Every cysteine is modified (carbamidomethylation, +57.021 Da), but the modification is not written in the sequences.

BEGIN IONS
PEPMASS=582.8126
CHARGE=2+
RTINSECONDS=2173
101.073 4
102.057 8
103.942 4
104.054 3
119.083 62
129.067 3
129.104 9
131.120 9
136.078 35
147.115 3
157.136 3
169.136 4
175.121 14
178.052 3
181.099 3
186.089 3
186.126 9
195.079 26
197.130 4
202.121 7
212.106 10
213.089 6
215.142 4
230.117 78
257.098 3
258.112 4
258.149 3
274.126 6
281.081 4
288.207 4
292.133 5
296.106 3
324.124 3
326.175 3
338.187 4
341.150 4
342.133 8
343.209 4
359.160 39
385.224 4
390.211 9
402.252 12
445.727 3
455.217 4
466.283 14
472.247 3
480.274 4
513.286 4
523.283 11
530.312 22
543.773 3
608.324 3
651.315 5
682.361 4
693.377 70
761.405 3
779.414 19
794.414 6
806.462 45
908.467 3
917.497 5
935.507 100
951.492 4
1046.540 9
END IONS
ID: TQEIYQNIR (prob. 0.99)
Formula: C50H81N15O17
Calculated mass: 1163.5935 Da
Precursor mass error: +14.7 ppm
Matched intensity: 66%
Bonds covered: 7 of 8
Organism: Carnobacterium maltaromaticum
Precursor neutral mass: 1163.611 Da
Peak annotations: 175.121 is y1, 288.207 is y2, 402.252 is y3, 530.312 is y4, 693.377 is y5, 806.462 is y6, 935.507 is y7, 230.117 is b2, 359.160 is b3, 472.247 is b4, 385.224 is y3-NH3, 513.286 is y4-NH3, 917.497 is y7-H2O, 1046.540 is y8-NH3, 523.283 is y8-H2O^2, 212.106 is b2-H2O, 213.089 is b2-NH3, 341.150 is b3-H2O, 342.133 is b3-NH3, 455.217 is b4-NH3, 202.121 is a2, 258.112 is int. QE, 292.133 is int. YQ, 101.073 is imm Q, 102.057 is imm E, 136.078 is imm Y

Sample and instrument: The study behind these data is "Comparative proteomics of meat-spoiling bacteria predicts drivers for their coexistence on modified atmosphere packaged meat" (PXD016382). Sample conditions: material: bacterial cells; medium: meat simulation medium; time: exponential growth phase. The digesting enzyme was trypsin. The instrument in this experiment was Q Exactive HF-X; ions were fragmented by HCD.